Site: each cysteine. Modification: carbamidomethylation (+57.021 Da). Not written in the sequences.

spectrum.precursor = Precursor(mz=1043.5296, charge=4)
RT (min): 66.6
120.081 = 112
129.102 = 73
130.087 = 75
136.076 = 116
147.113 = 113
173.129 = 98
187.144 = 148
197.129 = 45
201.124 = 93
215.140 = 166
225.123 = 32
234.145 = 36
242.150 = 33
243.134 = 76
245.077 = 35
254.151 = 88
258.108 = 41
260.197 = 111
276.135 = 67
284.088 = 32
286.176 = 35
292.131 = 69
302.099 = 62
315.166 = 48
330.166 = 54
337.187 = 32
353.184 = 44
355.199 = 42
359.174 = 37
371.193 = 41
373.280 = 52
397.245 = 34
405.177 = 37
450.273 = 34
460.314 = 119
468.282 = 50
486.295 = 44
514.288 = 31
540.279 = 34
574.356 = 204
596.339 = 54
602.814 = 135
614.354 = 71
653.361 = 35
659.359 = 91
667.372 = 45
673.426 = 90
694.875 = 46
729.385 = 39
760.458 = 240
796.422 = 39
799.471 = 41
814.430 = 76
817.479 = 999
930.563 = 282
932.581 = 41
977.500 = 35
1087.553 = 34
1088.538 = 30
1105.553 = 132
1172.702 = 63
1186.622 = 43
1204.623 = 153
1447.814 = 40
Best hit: TLASLQAEYQVLASLELQDGEDEGYFQELLGSVNSLLK
Estimated probability: 99%
Modifications: none
Calculated mass: 4170.0896 Da
Mass error: -0.1 ppm
Bonds covered: 18 of 37
Organism: Homo sapiens
Precursor neutral mass: 4170.089 Da
Ions assigned:
147.113  y1
260.197  y2
373.280  y3
187.144  y3^2
460.314  y4
574.356  y5
673.426  y6
760.458  y7
817.479  y8
930.563  y9
1447.814  y13
215.140  b2
286.176  b3
486.295  b5
614.354  b6
814.430  b8
977.500  b9
1105.553  b10
1204.623  b11
129.102  y1-H2O
130.087  y1-NH3
799.471  y8-H2O
197.129  b2-H2O
355.199  b4-H2O
468.282  b5-H2O
596.339  b6-H2O
667.372  b7-H2O
796.422  b8-H2O
1087.553  b10-H2O
1186.622  b11-H2O
173.129  internal SL-CO
201.124  internal SL
225.123  internal LE-H2O
242.150  internal LQ
243.134  internal LE
245.077  internal ED
258.108  internal QE
276.135  internal FQ
284.088  internal DGE-H2O
292.131  internal YQ
302.099  internal DGE
315.166  internal NSL
330.166  internal SLE
353.184  internal ELQ-H2O
371.193  internal ELQ
405.177  internal FQE
120.081  immonium F
136.076  immonium Y

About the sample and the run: The sample derives from Homo sapiens. The proteins underwent trypsin digestion. The fragmentation method was HCD.